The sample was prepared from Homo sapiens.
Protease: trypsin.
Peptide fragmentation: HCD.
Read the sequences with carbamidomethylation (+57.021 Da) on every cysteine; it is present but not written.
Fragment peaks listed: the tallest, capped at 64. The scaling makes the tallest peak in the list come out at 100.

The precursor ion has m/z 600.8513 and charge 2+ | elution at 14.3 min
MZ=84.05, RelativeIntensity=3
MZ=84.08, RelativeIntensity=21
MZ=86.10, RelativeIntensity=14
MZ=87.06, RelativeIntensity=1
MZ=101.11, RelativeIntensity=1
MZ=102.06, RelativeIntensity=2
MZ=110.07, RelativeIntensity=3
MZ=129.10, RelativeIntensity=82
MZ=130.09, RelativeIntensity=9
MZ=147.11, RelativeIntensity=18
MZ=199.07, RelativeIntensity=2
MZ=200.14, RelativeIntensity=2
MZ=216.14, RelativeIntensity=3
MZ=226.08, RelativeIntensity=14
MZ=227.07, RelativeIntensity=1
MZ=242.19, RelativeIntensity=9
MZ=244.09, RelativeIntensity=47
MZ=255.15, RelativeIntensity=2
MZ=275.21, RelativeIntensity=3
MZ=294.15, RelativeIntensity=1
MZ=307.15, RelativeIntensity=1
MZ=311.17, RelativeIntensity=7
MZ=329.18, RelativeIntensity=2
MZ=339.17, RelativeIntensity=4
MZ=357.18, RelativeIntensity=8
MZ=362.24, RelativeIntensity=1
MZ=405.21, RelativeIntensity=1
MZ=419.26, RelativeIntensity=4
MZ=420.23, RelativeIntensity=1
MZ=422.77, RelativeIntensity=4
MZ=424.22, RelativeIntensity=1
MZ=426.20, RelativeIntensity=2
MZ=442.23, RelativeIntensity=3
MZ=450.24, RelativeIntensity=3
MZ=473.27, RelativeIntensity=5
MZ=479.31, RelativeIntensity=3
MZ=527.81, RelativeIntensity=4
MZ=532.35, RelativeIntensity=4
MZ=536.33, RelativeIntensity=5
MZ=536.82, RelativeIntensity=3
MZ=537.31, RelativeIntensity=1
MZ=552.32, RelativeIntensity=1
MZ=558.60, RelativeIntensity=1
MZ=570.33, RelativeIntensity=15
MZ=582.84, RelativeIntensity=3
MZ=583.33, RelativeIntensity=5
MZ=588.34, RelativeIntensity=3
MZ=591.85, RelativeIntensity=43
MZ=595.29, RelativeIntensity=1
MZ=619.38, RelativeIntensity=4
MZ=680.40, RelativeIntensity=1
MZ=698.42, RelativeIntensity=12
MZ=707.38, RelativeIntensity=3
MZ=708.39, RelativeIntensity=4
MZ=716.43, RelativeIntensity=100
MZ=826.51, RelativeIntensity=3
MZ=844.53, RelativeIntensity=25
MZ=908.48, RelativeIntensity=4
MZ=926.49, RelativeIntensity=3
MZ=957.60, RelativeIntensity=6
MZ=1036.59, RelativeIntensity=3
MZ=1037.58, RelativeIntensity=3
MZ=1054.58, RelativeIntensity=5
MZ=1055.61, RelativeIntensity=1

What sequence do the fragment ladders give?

The neutral mass calculated from the precursor m/z 600.8513 and charge 2+ is 1199.688 Da.

The y series is read from the C-terminus and starts from water plus a proton (19.018):
y1 147.11: +128.09 = K
y2 275.21: +128.10 = K
y3 362.24: +87.03 = S
y4 419.26: +57.02 = G
y5 532.35: +113.09 = L/I
y6 619.38: +87.03 = S
y7 716.43: +97.05 = P
y8 844.53: +128.10 = K
y9 957.60: +113.07 = L/I
MH+ - last y ion: 243.10 = a gap that fits D + Q, or E + N, or G + W (order open)

Here is the b series, read from the N-terminus and starting from a proton (1.007):
b2 244.09: +243.08 = a gap that fits D + Q, or E + N, or G + W (order open)
b3 357.18: +113.09 = L/I
b? 926.49: +569.31 = an unread stretch
b? 1054.58: +128.09 = K
Remainder from the last b ion to MH+ minus water: 128.10 = K

Reading, N- to C-terminus: <gap 243.08>LKPSLGSKK (unresolved stretches are given as masses). Leu and Ile weigh the same, so both are written L.

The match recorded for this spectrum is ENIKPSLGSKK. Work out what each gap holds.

243.08 Da is EN, whose residues add up to 243.086.
The whole peptide comes to 1199.687 Da, against 1199.688 measured.

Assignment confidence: 99%
Peak assignments:
Imm-E-H2O: 84.05
Imm-K-NH3: 84.08
Imm-L/I: 86.10
Imm-N: 87.06
Imm-K: 101.11
a1: 102.06
y1-H2O: 129.10
y1-NH3: 130.09
y1: 147.11
int SK: 216.14
b2-H2O: 226.08
b2-NH3: 227.07
int IK: 242.19
b2: 244.09
y2: 275.21
a3: 329.18
b3-H2O: 339.17
b3: 357.18
y3: 362.24
y4: 419.26
y8 2+: 422.77
int PSLGS: 442.23
y9 2+: 479.31
y10-NH3 2+: 527.81
y5: 532.35
y10 2+: 536.33
int PSLGSK: 570.33
precursor-H2O 2+: 591.85
y6: 619.38
y7-H2O: 698.42
y7: 716.43
y8-H2O: 826.51
y8: 844.53
b9-H2O: 908.48
b9: 926.49
y9: 957.60
b10-H2O: 1036.59
b10-NH3: 1037.58
b10: 1054.58